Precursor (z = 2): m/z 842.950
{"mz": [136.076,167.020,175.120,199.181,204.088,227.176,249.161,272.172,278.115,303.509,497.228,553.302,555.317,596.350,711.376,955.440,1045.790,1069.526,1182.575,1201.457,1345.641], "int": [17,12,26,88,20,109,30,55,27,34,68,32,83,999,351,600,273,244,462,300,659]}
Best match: ILLYNLDEDPLNPR 0.99
Modifications: none; Molecular formula: C76H121N19O24; Intensity explained: 76%; Backbone bonds with an ion: 8 of 13; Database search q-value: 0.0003
Annotated peaks: 175.12 is y1; 272.17 is y2; 596.35 is y5; 711.38 is y6; 955.44 is y8; 1182.58 is y10; 1345.64 is y11; 227.18 is b2; 199.18 is a2; 278.12 is int YN; 136.08 is Imm-Y

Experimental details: The sample derives from Chlamydomonas reinhardtii. Cleaved with trypsin. The experiment used Q Exactive HF as its mass spectrometer.